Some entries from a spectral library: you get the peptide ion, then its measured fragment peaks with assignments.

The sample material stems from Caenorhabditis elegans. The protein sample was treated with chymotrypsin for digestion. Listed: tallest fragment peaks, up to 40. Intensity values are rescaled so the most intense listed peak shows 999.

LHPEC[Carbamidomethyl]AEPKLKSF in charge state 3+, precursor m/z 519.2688
(166.06 478),
(166.09 168) = y1+,
(178.13 197),
(199.11 315) = internal PE-CO,
(223.16 423) = a2+,
(226.16 291) = internal PK,
(227.10 343) = internal PE,
(234.12 556),
(242.19 158) = internal KL,
(251.15 999) = b2+,
(253.12 154) = y2+,
(339.24 136) = internal PKL,
(359.14 64),
(361.12 113) = internal EC[Carbamidomethyl]A,
(367.16 61),
(381.21 175) = y3+,
(387.13 228) = internal PEC[Carbamidomethyl],
(458.17 147) = internal PEC[Carbamidomethyl]A,
(467.33 170) = internal PKLK,
(494.30 85) = y4+,
(554.37 68) = internal PKLKS,
(559.22 78),
(587.21 265) = internal PEC[Carbamidomethyl]AE,
(622.39 72) = y5+,
(699.35 92),
(719.44 568) = y6+,
(750.31 57),
(778.30 119),
(827.44 64),
(848.49 63) = y7+,
(907.43 76),
(919.52 70) = y8+,
(925.44 119),
(1053.54 124),
(1079.55 206) = y9+,
(1140.57 75),
(1158.58 66),
(1208.60 68) = y10+,
(1305.65 222) = y11+,
(1442.71 58) = y12+
Chance of being right: 0.99

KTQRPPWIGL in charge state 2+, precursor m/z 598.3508
(129.10 511),
(130.06 114),
(132.10 118) = y1+,
(143.12 126),
(171.11 102) = y2-H2O+,
(189.12 195) = y2+,
(216.10 62),
(229.15 178),
(279.13 167),
(284.14 71) = internal PW,
(339.24 107),
(354.71 78) = b6++,
(381.19 58) = internal PPW,
(386.21 68) = internal TQR,
(514.31 292) = b4+,
(665.35 76),
(682.39 385) = y6+,
(738.41 63),
(766.40 119),
(778.44 57),
(838.50 113) = y7+,
(849.47 210),
(851.49 61),
(866.50 898) = a7+,
(876.48 60) = b7-H2O+,
(877.47 123) = b7-NH3+,
(878.52 58),
(879.49 60),
(894.50 999) = b7+,
(949.53 87) = y8-NH3+,
(962.56 100),
(966.55 361) = y8+,
(979.59 670) = a8+,
(1007.58 474) = b8+,
(1049.59 66) = y9-H2O+,
(1064.60 213) = b9+,
(1067.60 812) = y9+,
(1077.59 63),
(1082.61 58),
(1177.69 56)
Chance of being right: 0.99

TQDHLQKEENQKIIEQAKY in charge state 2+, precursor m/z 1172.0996
(200.14 443) = internal AK,
(225.10 265) = internal DH-CO,
(230.11 190) = b2+,
(240.10 217) = internal EQ-H2O,
(251.15 216) = internal HL,
(253.09 280) = internal DH,
(258.11 158) = internal EQ,
(310.18 320) = y2+,
(329.15 145) = internal EQA,
(345.14 203) = b3+,
(366.18 293) = internal DHL,
(371.19 177) = internal IEQ,
(381.21 221) = y3+,
(409.15 186),
(454.21 555) = a4+,
(482.20 999) = b4+,
(491.26 191) = y4-H2O+,
(509.27 153) = y4+,
(567.29 510) = a5+,
(595.29 786) = b5+,
(612.31 160),
(638.32 255) = y5+,
(723.34 737) = b6+,
(742.38 155),
(751.40 277) = y6+,
(851.44 199) = b7+,
(962.47 320) = b8-H2O+,
(980.50 186),
(1000.54 198),
(1109.52 252) = b9+,
(1155.47 232),
(1223.58 201) = b10+,
(1351.63 271) = b11+,
(1368.67 181),
(1462.70 299) = b12-NH3+,
(1479.72 541) = b12+,
(1574.79 293) = b13-H2O+,
(1592.81 390) = b13+,
(1620.87 173) = y13+,
(1705.89 159) = b14+
Chance of being right: 0.99

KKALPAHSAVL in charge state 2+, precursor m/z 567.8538
(110.07 55) = imm(H),
(117.10 167),
(129.10 174),
(194.08 61),
(200.10 46),
(200.14 50),
(211.11 190),
(228.13 485),
(257.20 43) = b2+,
(299.17 231) = y6++,
(404.23 51),
(441.32 46) = b4+,
(446.22 45),
(464.23 63),
(493.25 57),
(494.77 216),
(526.30 41) = y5+,
(536.77 41),
(563.29 84),
(618.30 63),
(621.31 183),
(689.33 58),
(694.39 64) = y7+,
(708.34 130),
(718.47 77) = a7+,
(736.37 54),
(746.47 77) = b7+,
(760.37 136),
(765.37 462),
(815.49 78) = b8-H2O+,
(833.50 113) = b8+,
(836.40 442),
(876.54 49) = a9+,
(886.53 99) = b9-H2O+,
(904.54 120) = b9+,
(907.44 999),
(1017.49 86),
(1018.47 112),
(1099.54 48),
(1117.59 66)
Chance of being right: 0.99